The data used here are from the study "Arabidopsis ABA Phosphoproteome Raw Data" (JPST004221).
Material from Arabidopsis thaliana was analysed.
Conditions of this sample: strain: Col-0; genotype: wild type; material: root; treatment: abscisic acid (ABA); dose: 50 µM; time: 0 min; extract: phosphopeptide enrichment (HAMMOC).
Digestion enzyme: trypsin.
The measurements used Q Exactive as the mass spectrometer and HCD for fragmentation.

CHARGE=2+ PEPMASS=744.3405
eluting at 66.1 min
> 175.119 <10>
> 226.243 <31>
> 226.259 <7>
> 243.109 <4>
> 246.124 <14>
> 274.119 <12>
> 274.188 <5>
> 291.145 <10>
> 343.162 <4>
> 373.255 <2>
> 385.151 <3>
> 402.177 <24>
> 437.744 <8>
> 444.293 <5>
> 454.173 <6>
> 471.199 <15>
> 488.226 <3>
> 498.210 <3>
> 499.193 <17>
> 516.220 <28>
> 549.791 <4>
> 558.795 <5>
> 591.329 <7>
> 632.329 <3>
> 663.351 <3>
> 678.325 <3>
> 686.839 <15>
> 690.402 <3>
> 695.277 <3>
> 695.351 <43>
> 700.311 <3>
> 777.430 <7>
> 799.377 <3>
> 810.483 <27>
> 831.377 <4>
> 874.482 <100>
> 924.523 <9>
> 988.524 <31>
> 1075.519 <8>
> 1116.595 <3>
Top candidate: GS(+79.97)FQNPSVM(+15.99)AVVR
How sure: 99%
PTMs: phosphorylation on S2 and oxidation on M9; Formula: C60H99N18O22PS; Precursor mass error: +1.7 ppm; Intensity explained: 69%; Bond coverage: 11 of 12
Labelled peaks:
y1: 175.12
y2: 274.19
y3: 373.26
y4: 444.29
y5: 591.33
y6: 690.40
y7: 777.43
y8: 874.48
y8^2: 437.74
y9: 988.52
y10^2: 558.80
y11^2: 632.33
y8-CH4SO: 810.48
y9-CH4SO: 924.52
y10-H2O^2: 549.79
b3-H3PO4: 274.12
b4-H3PO4: 402.18
b5-H3PO4: 516.22
b7-H3PO4: 700.31
b8-H3PO4: 799.38
parent-H3PO4^2: 695.35
QN internal: 243.11